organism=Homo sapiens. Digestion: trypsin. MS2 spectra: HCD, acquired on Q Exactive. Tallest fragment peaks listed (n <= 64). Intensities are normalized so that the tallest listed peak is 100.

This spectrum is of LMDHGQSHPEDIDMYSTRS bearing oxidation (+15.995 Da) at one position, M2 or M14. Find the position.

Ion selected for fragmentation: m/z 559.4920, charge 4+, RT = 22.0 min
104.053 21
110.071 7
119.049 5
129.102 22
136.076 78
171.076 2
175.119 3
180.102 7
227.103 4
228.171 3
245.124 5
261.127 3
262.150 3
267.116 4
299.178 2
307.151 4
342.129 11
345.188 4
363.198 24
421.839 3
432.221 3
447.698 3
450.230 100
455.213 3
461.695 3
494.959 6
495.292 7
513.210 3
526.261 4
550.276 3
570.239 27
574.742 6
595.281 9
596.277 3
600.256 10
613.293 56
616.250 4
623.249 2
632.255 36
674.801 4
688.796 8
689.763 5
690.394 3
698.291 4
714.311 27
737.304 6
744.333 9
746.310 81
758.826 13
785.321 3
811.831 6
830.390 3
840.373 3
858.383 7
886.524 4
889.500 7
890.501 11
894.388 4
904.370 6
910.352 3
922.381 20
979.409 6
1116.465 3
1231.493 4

Modification at M2 explains b11^2+ at 632.255, b13^2+ at 746.310 and b8 at 922.381; modification at M14 does not. Result: site M2, LM[+15.9949]DHGQSHPEDIDMYSTRS.

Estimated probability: 0.99
Fragment assignments: 450.230 [y4], 746.310 [b13^2+], 136.076 [imm Y], 613.293 [y5], 632.255 [b11^2+], 570.239 [internal PEDID], 363.198 [y3], 104.053 [imm M], 922.381 [b8], 342.129 [internal PED], 744.333 [y6], 595.281 [y5-18], 688.796 [b12^2+], 110.071 [imm H], 858.383 [b8-64], 811.831 [b14^2+], 574.742 [b10^2+], 737.304 [b13-18^2+], 904.370 [b8-18], 979.409 [y17-17^2+], 245.124 [y2-17], 345.188 [y3-18], 894.388 [a8], 227.103 [internal PE], 307.151 [y5^2+], 698.291 [b6], 432.221 [y4-18], 455.213 [internal PEDI], 421.839 [b11^3+], 461.695 [b8^2+], 513.210 [b4], 262.150 [y2], 785.321 [b7], 261.127 [b2], 623.249 [b11-18^2+]